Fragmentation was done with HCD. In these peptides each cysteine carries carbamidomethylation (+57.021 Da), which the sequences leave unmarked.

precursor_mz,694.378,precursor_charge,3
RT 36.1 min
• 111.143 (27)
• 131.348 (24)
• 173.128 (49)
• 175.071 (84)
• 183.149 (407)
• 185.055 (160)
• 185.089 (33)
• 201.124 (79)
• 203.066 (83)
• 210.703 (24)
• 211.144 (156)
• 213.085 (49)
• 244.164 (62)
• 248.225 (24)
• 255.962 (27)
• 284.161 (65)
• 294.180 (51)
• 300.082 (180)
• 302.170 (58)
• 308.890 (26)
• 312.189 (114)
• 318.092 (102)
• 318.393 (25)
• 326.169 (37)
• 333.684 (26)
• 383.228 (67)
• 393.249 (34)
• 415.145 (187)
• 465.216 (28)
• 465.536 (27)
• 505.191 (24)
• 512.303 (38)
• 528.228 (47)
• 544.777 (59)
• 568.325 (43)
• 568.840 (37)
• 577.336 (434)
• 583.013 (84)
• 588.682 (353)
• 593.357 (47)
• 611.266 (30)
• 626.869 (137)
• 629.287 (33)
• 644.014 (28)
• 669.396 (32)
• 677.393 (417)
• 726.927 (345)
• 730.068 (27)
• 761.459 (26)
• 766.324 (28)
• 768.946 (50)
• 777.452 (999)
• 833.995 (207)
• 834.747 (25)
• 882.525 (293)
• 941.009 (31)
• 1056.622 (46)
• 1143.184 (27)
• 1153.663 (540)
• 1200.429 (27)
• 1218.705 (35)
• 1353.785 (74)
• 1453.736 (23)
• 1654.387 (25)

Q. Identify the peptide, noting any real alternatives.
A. DSDPITVTVPVEVSRKNPK
Certainty: 99%
Competing matches: none found

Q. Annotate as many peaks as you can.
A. y2 244.16, y9 1056.62, y10 1153.66, y10++ 577.34, y11++ 626.87, y12 1353.79, y12++ 677.39, y13++ 726.93, y14++ 777.45, y15++ 834.00, y16++ 882.53, y16+++ 588.68, b2 203.07, b3 318.09, b4 415.15, b5 528.23, y10-H2O++ 568.33, y14-NH3++ 768.95, b2-H2O 185.06, b3-H2O 300.08, b6-H2O 611.27, a2 175.07, int. TV-CO 173.13, int. PI-CO 183.15, int. DP-CO 185.09, int. TV 201.12, int. PI 211.14, int. DP 213.09, int. TVT-H2O 284.16, int. PIT-H2O 294.18, int. TVT 302.17, int. PIT 312.19, int. DPI 326.17, int. PITVT 512.30